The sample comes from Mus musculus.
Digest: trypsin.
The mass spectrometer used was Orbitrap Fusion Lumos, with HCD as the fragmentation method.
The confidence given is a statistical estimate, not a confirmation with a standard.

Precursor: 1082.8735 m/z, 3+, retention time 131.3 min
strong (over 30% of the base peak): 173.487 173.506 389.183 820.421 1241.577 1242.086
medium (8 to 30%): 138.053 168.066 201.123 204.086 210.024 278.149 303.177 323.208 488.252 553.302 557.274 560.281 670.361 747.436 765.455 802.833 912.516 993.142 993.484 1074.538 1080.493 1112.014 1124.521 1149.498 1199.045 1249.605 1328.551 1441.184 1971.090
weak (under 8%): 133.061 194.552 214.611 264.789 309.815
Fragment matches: 303.177 (y2) | 560.281 (y5) | 1149.498 (y10) | 1080.493 (y20++) | 1241.577 (y23++) | 765.455 (b8) | 747.436 (b8-H2O) | 1242.086 (y23++ isotope)
Match: VLGPPTSIPPKPPGPVTMDSESEEMLAADQR
Certainty: 60%